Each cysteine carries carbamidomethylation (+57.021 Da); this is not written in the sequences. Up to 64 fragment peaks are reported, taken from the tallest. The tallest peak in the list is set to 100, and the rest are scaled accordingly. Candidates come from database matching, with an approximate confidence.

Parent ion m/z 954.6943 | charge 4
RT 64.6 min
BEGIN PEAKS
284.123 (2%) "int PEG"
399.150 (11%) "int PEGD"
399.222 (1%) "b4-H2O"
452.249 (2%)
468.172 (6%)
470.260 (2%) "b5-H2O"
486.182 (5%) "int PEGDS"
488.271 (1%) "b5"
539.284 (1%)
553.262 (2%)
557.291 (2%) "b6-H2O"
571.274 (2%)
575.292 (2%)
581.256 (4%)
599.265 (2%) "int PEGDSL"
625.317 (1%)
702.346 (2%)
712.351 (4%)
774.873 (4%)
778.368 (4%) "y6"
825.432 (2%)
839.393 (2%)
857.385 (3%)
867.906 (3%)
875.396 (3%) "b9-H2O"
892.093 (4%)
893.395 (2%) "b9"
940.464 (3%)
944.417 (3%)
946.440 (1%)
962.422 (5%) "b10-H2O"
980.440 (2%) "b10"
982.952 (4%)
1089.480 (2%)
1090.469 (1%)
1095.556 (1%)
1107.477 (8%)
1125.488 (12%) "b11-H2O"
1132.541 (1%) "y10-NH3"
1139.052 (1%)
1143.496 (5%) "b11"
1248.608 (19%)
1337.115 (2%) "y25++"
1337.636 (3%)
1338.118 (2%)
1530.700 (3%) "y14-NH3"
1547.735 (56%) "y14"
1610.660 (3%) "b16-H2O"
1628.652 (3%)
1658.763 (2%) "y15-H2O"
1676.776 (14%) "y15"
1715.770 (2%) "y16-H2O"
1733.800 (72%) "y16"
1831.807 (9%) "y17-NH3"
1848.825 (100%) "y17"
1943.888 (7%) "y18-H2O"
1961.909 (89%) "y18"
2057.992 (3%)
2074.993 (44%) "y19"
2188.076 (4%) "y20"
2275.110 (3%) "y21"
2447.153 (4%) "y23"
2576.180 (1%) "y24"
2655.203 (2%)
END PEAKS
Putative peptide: TLTTASCSASYPEGDSLLLN[Deamidated]GEPSDVSGARPQACFR
Probability: 0.85
Also possible: something else (prob. 0.15)
Modifications: deamidation on N20
Formula: C159H251N45O60S2
Matched intensity: 83%
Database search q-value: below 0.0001
Taxon: Sordaria macrospora
Precursor neutral mass: 3814.748 Da
Residues whose order the peaks leave open: T1-A5, S6-A9, G14-D15, P23-R30, P31-R36

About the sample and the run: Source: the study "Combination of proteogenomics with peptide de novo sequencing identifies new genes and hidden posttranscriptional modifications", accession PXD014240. Sample source (organism): Sordaria macrospora. Experimental condition: strain: R19027 (wild type); genotype: wild type; genome: PRJNA391581; material: mycelium; time: 7 days; medium: BMM liquid medium; method: trypsin digestion, pH 8. Protease: trypsin.